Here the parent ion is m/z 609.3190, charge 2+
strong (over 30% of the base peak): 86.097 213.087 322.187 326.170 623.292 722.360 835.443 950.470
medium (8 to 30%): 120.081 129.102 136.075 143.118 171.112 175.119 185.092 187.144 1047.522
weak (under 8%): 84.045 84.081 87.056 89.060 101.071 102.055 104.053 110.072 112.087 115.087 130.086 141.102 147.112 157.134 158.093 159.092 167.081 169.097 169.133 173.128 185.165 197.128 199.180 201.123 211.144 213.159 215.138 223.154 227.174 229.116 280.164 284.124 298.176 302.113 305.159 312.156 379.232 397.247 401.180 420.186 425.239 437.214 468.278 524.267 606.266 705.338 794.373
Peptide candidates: {"VAPDIVWDFR": "99%"}
PTMs: none
Molecular formula: C58H84N14O15
Precursor error: -0.5 ppm
Bond coverage: 8 of 9
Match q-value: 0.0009
Precursor neutral mass: 1216.623 Da
Termini: one end was not made by the enzyme
Marked peaks: 86.097 [imm. L/I] | 112.087 [imm. R-NH3] | 120.081 [imm. F] | 141.102 [internal AP-CO] | 143.118 [a2] | 158.093 [y1-NH3] | 159.092 [imm. W] | 169.097 [internal AP] | 171.112 [b2] | 175.119 [y1] | 185.092 [internal PD-CO] | 185.165 [internal IV-CO] | 201.123 [internal DI-CO] | 213.087 [internal PD] | 213.159 [internal IV] | 229.116 [internal DI] | 284.124 [internal APD] | 302.113 [internal WD] | 305.159 [y2-NH3] | 322.187 [y2] | 326.170 [internal PDI] | 401.180 [internal VWD] | 420.186 [y3-NH3] | 425.239 [internal PDIV] | 437.214 [y3] | 524.267 [y8++] | 606.266 [y4-NH3] | 623.292 [y4] | 705.338 [y5-NH3] | 722.360 [y5] | 835.443 [y6] | 950.470 [y7] | 1047.522 [y8]

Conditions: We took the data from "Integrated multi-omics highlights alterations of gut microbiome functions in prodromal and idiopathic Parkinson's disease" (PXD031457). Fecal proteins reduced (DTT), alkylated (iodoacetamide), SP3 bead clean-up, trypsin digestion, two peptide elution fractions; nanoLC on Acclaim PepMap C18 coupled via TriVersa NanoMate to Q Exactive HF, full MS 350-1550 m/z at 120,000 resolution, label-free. Recorded for this sample: organism: human gut metagenome; material: feces. Digestion enzyme: trypsin. Acquisition instrument: Q Exactive HF.